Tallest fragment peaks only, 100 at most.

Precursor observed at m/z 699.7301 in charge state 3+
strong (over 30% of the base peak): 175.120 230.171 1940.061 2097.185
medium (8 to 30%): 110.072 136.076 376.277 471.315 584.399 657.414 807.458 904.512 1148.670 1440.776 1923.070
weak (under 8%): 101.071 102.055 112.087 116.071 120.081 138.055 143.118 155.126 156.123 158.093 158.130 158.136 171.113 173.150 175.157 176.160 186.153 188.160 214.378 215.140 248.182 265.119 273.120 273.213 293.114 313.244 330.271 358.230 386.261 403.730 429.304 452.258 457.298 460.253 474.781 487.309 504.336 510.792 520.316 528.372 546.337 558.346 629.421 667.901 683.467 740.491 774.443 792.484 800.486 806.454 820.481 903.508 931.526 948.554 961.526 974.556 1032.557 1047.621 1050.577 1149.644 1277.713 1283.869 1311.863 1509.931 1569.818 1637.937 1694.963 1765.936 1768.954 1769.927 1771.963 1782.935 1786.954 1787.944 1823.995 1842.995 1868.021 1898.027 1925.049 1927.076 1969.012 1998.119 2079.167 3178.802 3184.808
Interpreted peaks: [(102.055, "E immonium"), (112.087, "R-NH3 immonium"), (136.076, "Y immonium"), (143.118, "a2"), (158.093, "y1-NH3"), (171.113, "b2"), (175.120, "y1"), (230.171, "whole tag"), (273.120, "y2-NH3"), (460.253, "y4"), (474.781, "y6++"), (528.372, "b3"), (558.346, "internal AK[TMT6plex]E"), (629.421, "a4"), (657.414, "b4"), (792.484, "a5"), (800.486, "y5-NH3"), (820.481, "b5"), (948.554, "y6"), (1032.557, "b7-H2O"), (1047.621, "y7"), (1050.577, "b7"), (1148.670, "y8"), (1149.644, "b8"), (1277.713, "y9"), (1440.776, "y10"), (1569.818, "y11"), (1637.937, "b10"), (1694.963, "b11"), (1923.070, "b13"), (1927.076, "y12"), (1998.119, "y13"), (2097.185, "precursor")]
Shortlist:
1) VAK[TMT6plex]EYETVMK[TMT6plex]GLDR, probability 0.99
Modifications: a TMT 6/10/11-plex tag on K3 and a TMT 6/10/11-plex tag on K10 | Molecular formula: C87[13C]8H159N21[15N]2O27S | Calculated mass: 2096.1706 Da | Error: -1.0 ppm | Explained intensity: 51% | Source protein: Cleavage stimulation factor subunit 3 (CSTF3, Q12996) | Location: 219-232 | Measured neutral mass: 2096.168 Da | Residues the ladder does not order: M9-K10, L12-D13

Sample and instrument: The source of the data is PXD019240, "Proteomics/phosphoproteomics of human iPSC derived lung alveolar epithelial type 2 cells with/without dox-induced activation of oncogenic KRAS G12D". The sample under study is from Homo sapiens. Tryptic digestion, TMT 10-plex labelling of eight samples, pooling, basic reversed-phase HPLC into 12 fractions; each fraction analysed directly for proteome and after phosphopeptide enrichment; HCD on Q Exactive HF-X; MaxQuant/Andromeda peak lists. The sample: strain: iPSC line with NKX2-1 GFP and SFTPC tdTomato reporters; material: iPSC-derived alveolar epithelial type 2 cells; genotype: doxycycline-inducible KRAS G12D in AAVS1; extract: whole proteome; tmt mix: doxycycline vs vehicle. The sample was digested using trypsin. Mass spectrometer: Q Exactive HF-X. The software merged each recognised isotope cluster into one peak at charge 1.